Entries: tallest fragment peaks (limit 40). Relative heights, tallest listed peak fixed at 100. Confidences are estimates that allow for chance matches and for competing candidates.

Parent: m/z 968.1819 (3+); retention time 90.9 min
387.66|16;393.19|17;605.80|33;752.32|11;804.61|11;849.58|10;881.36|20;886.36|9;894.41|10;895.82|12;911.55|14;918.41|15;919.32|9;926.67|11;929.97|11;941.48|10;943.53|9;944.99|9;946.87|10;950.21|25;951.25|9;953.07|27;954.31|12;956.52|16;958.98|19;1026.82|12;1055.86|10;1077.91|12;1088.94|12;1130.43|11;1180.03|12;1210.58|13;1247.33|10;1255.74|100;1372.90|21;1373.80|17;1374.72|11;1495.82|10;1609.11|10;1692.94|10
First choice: (+229.16)-YPYVEVNSILGIDSAYDQNRK(+229.16)
Confidence: fairly confident
Alternative assignments: none found
Chemical formula: C125[13C]8H206N30[15N]2O40; Theoretical neutral mass: 2901.5278 Da; Intensity explained: 41%; Cleavages seen: 6 of 20; Species: Mus musculus
Assigned peaks:
387.66 y_4^2
393.19 b_1
605.80 y_8^2
752.32 b_4
881.36 b_5
953.07 y_15-H2O^2
1210.58 y_8
1255.74 y_20^2
1495.82 y_11
1692.94 b_13

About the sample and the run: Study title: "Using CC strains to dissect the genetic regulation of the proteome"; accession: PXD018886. The biological material was derived from Mus musculus. Sample conditions: material: liver; strain: Collaborative Cross inbred strains (mixed); mixed: 10 Collaborative Cross mice of both sexes plus pooled reference channel. Proteolysis was carried out with trypsin. Precursors were fragmented using CID; instrument: Orbitrap Fusion Lumos. MS2 resolution: low (0.5 m/z tolerance).